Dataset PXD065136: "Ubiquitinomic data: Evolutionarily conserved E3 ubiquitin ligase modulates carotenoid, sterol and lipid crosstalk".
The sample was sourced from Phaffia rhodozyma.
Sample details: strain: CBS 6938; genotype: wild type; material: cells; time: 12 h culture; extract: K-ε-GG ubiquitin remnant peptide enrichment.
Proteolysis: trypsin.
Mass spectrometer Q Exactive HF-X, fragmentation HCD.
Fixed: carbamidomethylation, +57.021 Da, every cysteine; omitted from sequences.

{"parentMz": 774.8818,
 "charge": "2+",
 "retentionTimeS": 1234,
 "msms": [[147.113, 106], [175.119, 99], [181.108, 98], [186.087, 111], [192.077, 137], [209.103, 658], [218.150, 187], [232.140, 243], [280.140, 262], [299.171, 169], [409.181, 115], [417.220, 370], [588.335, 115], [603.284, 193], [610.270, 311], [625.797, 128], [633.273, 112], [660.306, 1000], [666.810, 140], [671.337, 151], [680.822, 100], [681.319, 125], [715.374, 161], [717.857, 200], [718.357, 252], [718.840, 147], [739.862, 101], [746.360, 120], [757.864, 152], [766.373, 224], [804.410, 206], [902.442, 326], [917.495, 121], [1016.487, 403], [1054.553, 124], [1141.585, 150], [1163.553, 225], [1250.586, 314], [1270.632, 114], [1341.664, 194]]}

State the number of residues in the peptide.
14 amino acid residues.

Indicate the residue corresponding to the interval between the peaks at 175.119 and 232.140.
Measured gap 57.021 versus residue mass 57.021: a match to glycine (G).

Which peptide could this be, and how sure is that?
IGQSFNK[GG]GGEGQGR (0.99)

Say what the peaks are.
175.119 is y1+; 186.087 is int GQ; 232.140 is y2+; 299.171 is b3+; 417.220 is y4+; 603.284 is y6+; 625.797 is y11++; 660.306 is y7+; 680.822 is y12-H2O++; 681.319 is y12-NH3++; 766.373 is p-NH3++; 902.442 is y8+; 1016.487 is y9+; 1163.553 is y10+; 1250.586 is y11+

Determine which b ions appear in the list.
b3.

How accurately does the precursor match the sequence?
The calculated m/z is 774.8793, so the error is +3.2 ppm.

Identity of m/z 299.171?
For m/z 299.171, the assignment is b3+: the first 3 residues (IGQ), charge 1+.

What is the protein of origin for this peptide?
FYVE finger containing protein (A0A0F7SVA6), residues 976 to 989.